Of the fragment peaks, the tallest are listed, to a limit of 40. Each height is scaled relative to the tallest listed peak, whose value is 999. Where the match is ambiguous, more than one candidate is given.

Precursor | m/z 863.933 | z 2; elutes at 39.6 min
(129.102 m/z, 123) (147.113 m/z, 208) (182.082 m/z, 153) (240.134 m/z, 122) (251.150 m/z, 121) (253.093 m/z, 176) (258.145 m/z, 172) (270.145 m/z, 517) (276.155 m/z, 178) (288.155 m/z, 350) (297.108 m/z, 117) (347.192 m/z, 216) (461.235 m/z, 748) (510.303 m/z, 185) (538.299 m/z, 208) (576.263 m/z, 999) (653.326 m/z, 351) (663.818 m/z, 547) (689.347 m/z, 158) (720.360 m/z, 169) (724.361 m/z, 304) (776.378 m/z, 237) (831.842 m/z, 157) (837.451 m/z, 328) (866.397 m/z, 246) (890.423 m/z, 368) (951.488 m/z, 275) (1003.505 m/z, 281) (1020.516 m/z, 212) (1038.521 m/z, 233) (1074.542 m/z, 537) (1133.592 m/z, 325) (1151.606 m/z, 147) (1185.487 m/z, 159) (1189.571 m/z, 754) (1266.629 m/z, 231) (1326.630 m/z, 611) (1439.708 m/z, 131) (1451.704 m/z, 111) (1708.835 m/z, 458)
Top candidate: TSVLHDALNSIN[Deamidated]NAEK (99%)
Modified residues: deamidation on N12
Formula: C72H119N21O28
Explained intensity: 88%
Backbone bonds with an ion: 13 of 15
Neutral mass: 1725.851 Da
Annotation:
ion	m/z
y5	576.263
y11	1189.571
y4	461.235
y12	1326.630
y12^2	663.818
y10	1074.542
b3-H2O	270.145
y8	890.423
b6	653.326
b3	288.155
b8	837.451
b11-H2O	1133.592
b7	724.361
y9	1003.505
b9	951.488
y7	776.378
b10	1038.521
b12	1266.629
y3	347.192
b10-H2O	1020.516
y1	147.113
b5	538.299
a5	510.303
y2	276.155
int. HD	253.093
y2-H2O	258.145
y13^2	720.360
y6	689.347
b11	1151.606
y13	1439.708
y1-H2O	129.102
int. LH	251.150
b14	1451.704

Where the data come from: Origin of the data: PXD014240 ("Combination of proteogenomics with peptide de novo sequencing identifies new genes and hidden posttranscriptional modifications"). The biological source of the sample is Sordaria macrospora. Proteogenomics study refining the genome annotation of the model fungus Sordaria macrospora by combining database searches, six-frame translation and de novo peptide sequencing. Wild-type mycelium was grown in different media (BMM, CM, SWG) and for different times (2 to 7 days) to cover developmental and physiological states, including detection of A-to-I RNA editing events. enzyme=trypsin.